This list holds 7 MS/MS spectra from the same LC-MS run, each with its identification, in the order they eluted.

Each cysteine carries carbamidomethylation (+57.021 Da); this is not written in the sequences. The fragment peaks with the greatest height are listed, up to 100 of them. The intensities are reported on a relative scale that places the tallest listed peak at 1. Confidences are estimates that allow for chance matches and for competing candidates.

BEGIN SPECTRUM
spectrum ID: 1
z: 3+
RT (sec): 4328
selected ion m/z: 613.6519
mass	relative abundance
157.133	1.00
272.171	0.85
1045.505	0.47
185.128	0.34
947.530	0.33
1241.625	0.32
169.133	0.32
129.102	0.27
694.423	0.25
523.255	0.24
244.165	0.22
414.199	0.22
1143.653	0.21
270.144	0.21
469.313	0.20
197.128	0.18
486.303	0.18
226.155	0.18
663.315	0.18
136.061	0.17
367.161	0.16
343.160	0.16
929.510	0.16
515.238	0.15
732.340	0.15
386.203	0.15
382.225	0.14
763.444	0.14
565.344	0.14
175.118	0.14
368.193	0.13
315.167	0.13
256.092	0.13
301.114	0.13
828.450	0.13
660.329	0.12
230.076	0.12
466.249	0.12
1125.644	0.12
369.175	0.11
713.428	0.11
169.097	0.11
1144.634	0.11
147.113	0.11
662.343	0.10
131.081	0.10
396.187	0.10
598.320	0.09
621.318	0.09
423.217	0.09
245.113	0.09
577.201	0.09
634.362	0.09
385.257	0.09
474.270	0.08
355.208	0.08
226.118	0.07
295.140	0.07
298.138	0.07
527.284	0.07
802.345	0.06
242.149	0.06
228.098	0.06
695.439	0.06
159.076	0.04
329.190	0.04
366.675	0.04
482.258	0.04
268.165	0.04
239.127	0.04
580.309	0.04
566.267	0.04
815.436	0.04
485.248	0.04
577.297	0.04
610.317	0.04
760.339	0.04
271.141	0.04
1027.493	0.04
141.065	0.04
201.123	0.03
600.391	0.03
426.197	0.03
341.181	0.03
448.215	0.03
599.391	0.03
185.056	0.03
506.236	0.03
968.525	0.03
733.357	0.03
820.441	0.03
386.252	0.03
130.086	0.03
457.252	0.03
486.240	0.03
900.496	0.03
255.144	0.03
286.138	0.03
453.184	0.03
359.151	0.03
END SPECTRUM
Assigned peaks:
y1-18: 129.10
y1-17: 130.09
y1: 147.11
a2: 157.13
b2: 185.13
y2-18: 226.16
int(GGD): 230.08
b3: 242.15
y2: 244.17
int(APV): 268.17
int(GDL): 286.14
int(LGGD): 343.16
y7-98^2: 382.23
a5: 386.20
b5-18: 396.19
b5: 414.20
y4: 469.31
y9-98^2: 474.27
y9^2: 523.26
b6: 527.28
int(PSS[Phospho]PQ): 577.20
b7-18: 580.31
b7: 598.32
y11^2: 621.32
y6: 694.42
y7-98: 763.44
y9-98: 947.53
y9-18: 1027.49
y9: 1045.51
y11-98: 1143.65
y11: 1241.63
Assignment: ALGGDLAPVPSS[Phospho]PQPKPK (99%)
Modifications: phosphorylation on S12
Calculated mass: 1837.9339 Da

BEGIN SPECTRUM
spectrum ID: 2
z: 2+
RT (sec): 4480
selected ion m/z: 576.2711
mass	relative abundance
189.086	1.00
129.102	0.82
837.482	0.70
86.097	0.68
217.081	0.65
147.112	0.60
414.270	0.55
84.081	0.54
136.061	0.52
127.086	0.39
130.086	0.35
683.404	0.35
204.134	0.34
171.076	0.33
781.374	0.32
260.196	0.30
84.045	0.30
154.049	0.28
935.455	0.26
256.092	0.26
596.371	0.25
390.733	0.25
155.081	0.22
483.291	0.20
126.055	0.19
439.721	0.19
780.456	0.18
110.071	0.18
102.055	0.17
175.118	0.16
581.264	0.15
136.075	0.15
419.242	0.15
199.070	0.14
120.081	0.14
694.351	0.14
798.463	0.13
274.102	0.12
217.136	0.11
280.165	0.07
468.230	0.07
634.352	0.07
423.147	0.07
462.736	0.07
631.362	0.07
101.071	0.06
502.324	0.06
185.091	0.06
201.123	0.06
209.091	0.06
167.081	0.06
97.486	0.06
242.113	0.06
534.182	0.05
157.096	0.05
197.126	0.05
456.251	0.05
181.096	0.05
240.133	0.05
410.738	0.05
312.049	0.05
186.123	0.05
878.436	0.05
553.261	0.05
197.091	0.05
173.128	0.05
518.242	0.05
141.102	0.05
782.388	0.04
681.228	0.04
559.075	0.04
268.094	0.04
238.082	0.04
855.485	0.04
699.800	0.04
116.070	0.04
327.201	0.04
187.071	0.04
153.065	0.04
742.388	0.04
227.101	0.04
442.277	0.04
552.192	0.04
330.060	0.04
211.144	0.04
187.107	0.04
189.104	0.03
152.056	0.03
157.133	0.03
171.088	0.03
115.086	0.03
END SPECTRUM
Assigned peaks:
immonium E-18: 84.05
immonium K-17: 84.08
immonium L/I: 86.10
immonium E: 102.06
int(GP-28): 127.09
y1-18: 129.10
y1-17: 130.09
y1: 147.11
int(GP): 155.08
int(PS-28): 157.10
int(PS-18): 167.08
int(SL-28): 173.13
int(PS): 185.09
y2-18: 186.12
int(EG): 187.07
y2-17: 187.11
a2: 189.09
b2-18: 199.07
int(SL): 201.12
y2: 204.13
int(PL): 211.14
b2: 217.08
int(GPS): 242.11
b3-18: 256.09
b3: 274.10
y8-98^2: 390.73
y4: 414.27
y9-98^2: 419.24
y8^2: 439.72
y9^2: 468.23
y5-98: 483.29
b6-18: 553.26
y5: 581.26
y6-98: 596.37
y7-98: 683.40
y6: 694.35
y8-98: 780.46
y9-98: 837.48
y8: 878.44
y9: 935.46
Assignment: SEGPSLS[Phospho]PLGK (99%)
Modifications: phosphorylation on S7
Calculated mass: 1150.5271 Da
Source protein: Uncharacterized protein C17orf100 (C17orf100, H9F2C0)
Species: Macaca mulatta

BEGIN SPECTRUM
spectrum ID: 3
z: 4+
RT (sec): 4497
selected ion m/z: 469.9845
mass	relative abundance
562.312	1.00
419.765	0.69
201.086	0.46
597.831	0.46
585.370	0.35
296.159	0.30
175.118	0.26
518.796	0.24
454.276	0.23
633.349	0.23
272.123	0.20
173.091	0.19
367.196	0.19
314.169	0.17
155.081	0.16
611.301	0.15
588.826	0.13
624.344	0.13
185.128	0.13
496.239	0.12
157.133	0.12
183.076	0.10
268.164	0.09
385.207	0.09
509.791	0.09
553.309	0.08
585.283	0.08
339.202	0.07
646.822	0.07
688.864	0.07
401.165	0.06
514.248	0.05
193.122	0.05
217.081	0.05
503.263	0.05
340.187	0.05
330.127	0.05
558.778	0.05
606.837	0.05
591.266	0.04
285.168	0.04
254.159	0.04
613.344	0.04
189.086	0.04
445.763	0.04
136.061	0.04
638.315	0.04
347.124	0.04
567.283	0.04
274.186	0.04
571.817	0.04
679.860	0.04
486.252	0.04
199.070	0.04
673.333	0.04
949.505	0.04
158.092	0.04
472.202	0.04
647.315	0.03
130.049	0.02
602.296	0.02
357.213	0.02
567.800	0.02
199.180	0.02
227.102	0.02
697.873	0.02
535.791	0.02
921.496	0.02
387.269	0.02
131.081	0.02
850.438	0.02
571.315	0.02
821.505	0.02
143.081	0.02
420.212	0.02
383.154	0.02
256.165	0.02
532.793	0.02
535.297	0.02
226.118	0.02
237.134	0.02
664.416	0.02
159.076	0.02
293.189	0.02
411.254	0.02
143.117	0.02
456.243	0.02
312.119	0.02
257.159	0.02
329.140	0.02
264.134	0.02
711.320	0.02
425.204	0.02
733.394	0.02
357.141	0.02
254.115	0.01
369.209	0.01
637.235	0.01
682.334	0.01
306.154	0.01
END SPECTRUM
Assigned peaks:
int(AS-28): 131.08
int(AA): 143.08
int(AL-28): 157.13
y1-17: 158.09
int(AS): 159.08
a2: 173.09
y1: 175.12
b2-18: 183.08
int(AL): 185.13
int(SE-28): 189.09
int(SE-18): 199.07
b2: 201.09
int(SE): 217.08
int(AEA-18): 254.12
int(PR): 254.16
int(ALA): 256.17
y2-17: 257.16
int(AEA): 272.12
y2: 274.19
y5^2: 293.19
b3-18: 296.16
b3: 314.17
a4: 357.21
b4-18: 367.20
b4: 385.21
y3: 387.27
y7-17^2: 411.25
y7^2: 419.77
y8-98^2: 454.28
a5: 486.25
b5-18: 496.24
y8^2: 503.26
b5: 514.25
y9-98^2: 518.80
y9-18^2: 558.78
y10-98^2: 562.31
b6: 585.28
y5: 585.37
y11-98^2: 597.83
y10-18^2: 602.30
y10^2: 611.30
y12-98^2: 633.35
b7-18: 638.32
y11^2: 646.82
int(PRPTLV): 664.42
y12-18^2: 673.33
y12^2: 682.33
y13-98^2: 697.87
y14-98^2: 733.39
Assignment: EALAEAASES[Phospho]PRPTLVR (99%)
Modifications: phosphorylation on S10
Calculated mass: 1875.9092 Da

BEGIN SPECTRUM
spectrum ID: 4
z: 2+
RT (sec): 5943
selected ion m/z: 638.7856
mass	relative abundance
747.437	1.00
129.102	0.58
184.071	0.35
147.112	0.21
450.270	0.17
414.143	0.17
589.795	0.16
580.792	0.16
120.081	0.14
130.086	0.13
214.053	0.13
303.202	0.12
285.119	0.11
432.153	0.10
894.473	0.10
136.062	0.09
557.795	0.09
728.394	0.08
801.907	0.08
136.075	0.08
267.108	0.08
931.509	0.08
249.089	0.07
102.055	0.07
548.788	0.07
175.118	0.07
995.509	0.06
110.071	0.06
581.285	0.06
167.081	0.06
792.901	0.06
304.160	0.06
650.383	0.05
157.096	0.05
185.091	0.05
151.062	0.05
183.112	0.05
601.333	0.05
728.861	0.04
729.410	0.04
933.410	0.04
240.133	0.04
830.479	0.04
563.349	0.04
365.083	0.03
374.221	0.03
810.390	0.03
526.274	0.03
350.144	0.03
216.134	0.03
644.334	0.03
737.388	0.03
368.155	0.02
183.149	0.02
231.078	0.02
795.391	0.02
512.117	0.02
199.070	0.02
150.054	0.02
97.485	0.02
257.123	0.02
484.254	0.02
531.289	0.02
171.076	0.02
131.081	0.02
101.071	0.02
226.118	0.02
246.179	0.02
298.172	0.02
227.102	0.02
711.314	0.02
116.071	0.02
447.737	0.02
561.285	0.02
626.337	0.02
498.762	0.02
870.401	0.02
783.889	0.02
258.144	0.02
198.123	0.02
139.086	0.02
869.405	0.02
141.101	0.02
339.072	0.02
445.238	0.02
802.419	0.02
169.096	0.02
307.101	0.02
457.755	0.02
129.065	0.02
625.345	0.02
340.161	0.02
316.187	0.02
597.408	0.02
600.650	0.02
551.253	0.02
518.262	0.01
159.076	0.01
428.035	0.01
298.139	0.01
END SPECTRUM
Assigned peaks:
immonium F: 120.08
y1-18: 129.10
y1-17: 130.09
int(GT-28): 131.08
y1: 147.11
int(GV): 157.10
int(GT): 159.08
int(PS-18): 167.08
b3-98: 184.07
int(PS): 185.09
int(TM[Oxidation]-18): 231.08
y2: 246.18
int(TM[Oxidation]): 249.09
b4-98: 285.12
int(PSI): 298.17
y3: 303.20
b4-18: 365.08
y7^2: 374.22
b5-98: 432.15
y8^2: 447.74
y4: 450.27
b5-18: 512.12
y10-17^2: 518.26
y5: 563.35
precursor-98^2: 589.80
int(PSIFGV): 601.33
y6: 650.38
y7: 747.44
y8: 894.47
b10-98: 933.41
y9: 995.51
Assignment: S[Phospho]GGTM[Oxidation]PSIFGVK (98%)
Modifications: phosphorylation on S1 and oxidation on M5
Calculated mass: 1275.5570 Da

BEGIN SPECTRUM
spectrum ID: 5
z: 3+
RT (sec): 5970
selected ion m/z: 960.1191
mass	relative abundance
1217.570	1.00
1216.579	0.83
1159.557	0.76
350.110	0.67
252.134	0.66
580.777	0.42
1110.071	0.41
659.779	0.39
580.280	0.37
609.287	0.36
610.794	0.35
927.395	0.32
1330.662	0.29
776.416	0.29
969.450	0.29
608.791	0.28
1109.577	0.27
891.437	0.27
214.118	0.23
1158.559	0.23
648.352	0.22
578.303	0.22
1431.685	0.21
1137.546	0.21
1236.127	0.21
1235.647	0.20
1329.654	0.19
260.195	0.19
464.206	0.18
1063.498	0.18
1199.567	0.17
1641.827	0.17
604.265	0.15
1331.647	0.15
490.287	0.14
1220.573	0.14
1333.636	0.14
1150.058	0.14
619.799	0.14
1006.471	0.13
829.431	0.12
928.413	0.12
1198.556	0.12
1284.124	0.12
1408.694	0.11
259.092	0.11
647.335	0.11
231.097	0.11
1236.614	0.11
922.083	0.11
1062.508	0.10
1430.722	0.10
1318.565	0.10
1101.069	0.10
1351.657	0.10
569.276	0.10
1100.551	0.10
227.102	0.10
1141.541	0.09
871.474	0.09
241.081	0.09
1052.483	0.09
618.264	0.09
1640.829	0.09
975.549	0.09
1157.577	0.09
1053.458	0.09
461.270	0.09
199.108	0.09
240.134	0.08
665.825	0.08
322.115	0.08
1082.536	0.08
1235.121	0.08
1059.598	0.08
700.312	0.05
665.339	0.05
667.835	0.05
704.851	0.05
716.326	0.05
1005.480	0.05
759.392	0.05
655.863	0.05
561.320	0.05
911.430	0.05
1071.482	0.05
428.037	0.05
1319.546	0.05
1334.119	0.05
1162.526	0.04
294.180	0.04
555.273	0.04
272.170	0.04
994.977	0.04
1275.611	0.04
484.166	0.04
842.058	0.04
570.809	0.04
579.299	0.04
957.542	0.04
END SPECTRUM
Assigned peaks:
b2: 214.12
y2: 260.20
int(PAT[Phospho]): 350.11
y4: 490.29
y5: 561.32
y11^2: 580.28
y11^2 13C: 580.78
y12^2: 608.79
y12^2 13C: 609.29
y6: 648.35
y13^2: 665.34
int(PAT[Phospho]PPR): 700.31
y7-17: 759.39
y7: 776.42
y8: 891.44
b18-18^2: 928.41
y9: 1005.48
y10: 1062.51
b10: 1071.48
y22-98^2: 1109.58
y22-98^2 13C: 1110.07
y11-18: 1141.54
y22-17^2: 1150.06
y22^2: 1158.56
y11: 1159.56
y12-18: 1198.56
y12-17: 1199.57
y12: 1216.58
y25-98^2: 1284.12
y13: 1329.65
y13 13C: 1330.66
y14: 1430.72
y16: 1640.83
y16 13C: 1641.83
Assignment: NVPAT[Phospho]PPRTGS[Phospho]PLTIGPGNDQSATEIK (98%)
Modifications: phosphorylation on T5 and phosphorylation on S11
Calculated mass: 2877.3311 Da

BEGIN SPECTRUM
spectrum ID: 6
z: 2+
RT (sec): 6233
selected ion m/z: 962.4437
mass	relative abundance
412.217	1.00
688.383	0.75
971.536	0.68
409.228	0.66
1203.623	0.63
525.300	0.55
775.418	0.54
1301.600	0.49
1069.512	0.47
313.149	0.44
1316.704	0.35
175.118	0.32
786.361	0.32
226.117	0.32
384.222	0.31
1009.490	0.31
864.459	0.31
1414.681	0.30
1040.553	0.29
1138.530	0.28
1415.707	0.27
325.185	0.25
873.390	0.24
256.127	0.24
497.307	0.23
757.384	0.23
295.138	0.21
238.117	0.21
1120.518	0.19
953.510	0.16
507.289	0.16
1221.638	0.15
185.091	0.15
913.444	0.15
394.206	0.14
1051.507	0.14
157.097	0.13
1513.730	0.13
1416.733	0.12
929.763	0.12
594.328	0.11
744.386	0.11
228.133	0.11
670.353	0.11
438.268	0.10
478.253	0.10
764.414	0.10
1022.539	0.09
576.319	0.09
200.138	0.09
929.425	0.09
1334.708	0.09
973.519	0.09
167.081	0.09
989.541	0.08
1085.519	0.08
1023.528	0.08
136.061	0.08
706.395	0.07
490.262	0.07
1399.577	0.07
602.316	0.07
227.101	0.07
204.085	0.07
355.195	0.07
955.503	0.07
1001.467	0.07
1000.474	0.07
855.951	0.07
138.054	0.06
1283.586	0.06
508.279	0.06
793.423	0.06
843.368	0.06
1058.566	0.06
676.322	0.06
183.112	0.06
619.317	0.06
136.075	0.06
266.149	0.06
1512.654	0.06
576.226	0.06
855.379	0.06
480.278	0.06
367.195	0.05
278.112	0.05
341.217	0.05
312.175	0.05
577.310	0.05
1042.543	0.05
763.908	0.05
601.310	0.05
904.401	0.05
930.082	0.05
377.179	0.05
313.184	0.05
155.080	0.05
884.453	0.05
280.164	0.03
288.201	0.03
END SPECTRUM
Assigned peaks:
immonium Y: 136.08
a2: 157.10
b2-18: 167.08
y1: 175.12
b2: 185.09
int(QV-28): 200.14
int(PQ): 226.12
int(QV): 228.13
b3-18: 295.14
y2: 312.18
b3: 313.15
int(PQV): 325.19
int(QVL): 341.22
a4: 384.22
b4-18: 394.21
y3: 409.23
b4: 412.22
int(PQVL): 438.27
y4-98: 478.25
a5: 497.31
b5-18: 507.29
b5: 525.30
y4: 576.23
b6-18: 670.35
y6-98: 688.38
b7-98: 757.38
y7-98: 775.42
y6: 786.36
y7-18: 855.38
y7: 873.39
precursor-98^2: 913.44
b9-98: 953.51
y9-98: 971.54
y9-18: 1051.51
y9: 1069.51
y11-98: 1301.60
y11: 1399.58
y12-98: 1414.68
y12: 1512.65
Assignment: SPQVLYS[Phospho]PVSPLS[Phospho]PHR (99%)
Modifications: phosphorylation on S7 and phosphorylation on S13
Calculated mass: 1922.8693 Da

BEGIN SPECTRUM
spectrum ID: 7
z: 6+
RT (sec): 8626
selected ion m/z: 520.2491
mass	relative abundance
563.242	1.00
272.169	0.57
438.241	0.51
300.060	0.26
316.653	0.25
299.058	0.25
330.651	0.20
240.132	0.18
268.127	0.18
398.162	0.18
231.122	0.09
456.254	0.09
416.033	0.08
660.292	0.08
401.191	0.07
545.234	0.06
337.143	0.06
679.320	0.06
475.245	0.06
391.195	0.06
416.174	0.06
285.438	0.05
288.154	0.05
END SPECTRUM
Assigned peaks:
int(PAA): 240.13
y2: 272.17
y5-98^2: 288.15
b6^2: 330.65
y5^2: 337.14
int(KDF): 391.20
b4-18: 398.16
y6^2: 401.19
b4: 416.17
y4-98: 438.24
b5-18: 545.23
b5: 563.24
b6: 660.29
y12-98^2: 679.32
Assignment: GDKDFPPAAAQVAHQKPHASM[Oxidation]DKHPS[Phospho]PR (90%)
Modifications: oxidation on M21 and phosphorylation on S26
Calculated mass: 3115.4448 Da
Source protein: Death-associated protein 1 (DAP, H9FQM1)
Species: Macaca mulatta

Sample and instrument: Species listed for the study: Macaca mulatta and Rattus norvegicus. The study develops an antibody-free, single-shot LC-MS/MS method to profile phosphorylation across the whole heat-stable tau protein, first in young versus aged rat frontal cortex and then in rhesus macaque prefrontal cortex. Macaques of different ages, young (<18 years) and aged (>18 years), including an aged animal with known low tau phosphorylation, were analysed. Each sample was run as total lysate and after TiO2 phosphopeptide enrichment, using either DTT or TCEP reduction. Conditions of this sample: material: dorsolateral prefrontal cortex; time: 25.3 years of age; age group: aged; extract: heat-stable fraction, TiO2 phosphopeptide enrichment. Proteins were subjected to digestion with trypsin. Mass spectrometer: Q Exactive.